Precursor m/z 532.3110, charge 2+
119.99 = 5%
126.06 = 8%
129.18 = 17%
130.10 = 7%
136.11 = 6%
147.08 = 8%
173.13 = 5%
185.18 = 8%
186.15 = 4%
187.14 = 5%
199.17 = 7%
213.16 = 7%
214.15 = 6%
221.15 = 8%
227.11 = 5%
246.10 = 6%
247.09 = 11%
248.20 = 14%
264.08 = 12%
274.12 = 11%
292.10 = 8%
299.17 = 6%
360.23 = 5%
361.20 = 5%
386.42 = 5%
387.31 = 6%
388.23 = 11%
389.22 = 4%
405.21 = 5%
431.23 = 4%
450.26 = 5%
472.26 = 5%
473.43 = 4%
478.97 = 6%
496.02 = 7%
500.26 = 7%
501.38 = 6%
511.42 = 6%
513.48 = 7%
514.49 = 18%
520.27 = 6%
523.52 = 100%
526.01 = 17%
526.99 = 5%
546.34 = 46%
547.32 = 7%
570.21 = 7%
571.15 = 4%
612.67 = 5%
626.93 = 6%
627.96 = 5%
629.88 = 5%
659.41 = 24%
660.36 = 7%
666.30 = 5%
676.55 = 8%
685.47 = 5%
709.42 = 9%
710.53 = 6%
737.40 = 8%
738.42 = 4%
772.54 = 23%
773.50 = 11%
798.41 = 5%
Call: QYLLGQITK - high
Mods: none | Molecular formula: C49H82N12O14 | Calculated mass: 1062.6073 Da | Error: +0.1 ppm | Matched intensity: 53% | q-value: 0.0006 | Neutral mass: 1062.607 Da | Stretches of unproven order: Q1-Y2, G5-Q6
Fragment ions: 523.52 -> precursor-18^2, 546.34 -> y5, 659.41 -> y6, 772.54 -> y7, 129.18 -> y1-18, 248.20 -> y2, 264.08 -> a2, 274.12 -> b2-18, 388.23 -> b3-17, 773.50 -> y7 M+1, 147.08 -> y1, 292.10 -> b2, 660.36 -> y6 M+1, 500.26 -> b4-18, 136.11 -> imm(Y), 361.20 -> y3, 685.47 -> b6-18, 798.41 -> b7-18, 405.21 -> b3, 472.26 -> y4-17

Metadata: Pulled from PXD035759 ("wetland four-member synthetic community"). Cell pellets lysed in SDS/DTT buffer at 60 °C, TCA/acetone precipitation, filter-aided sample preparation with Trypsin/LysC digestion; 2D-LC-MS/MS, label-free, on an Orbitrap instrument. Conditions of this sample: organism: Ruminiclostridium cellulolyticum + Desulfovibrio vulgaris + Methanospirillum hungatei + Methanosaeta concilii; strain: H10 + Hildenborough + JF-1 + GP6; material: cells (quad-culture cell pellet); medium: modified VM medium with 10 g/L cellulose. The sample was digested using trypsin. Instrument: LTQ Orbitrap Elite (fragmentation by HCD). Fragment tolerance: 0.5 m/z.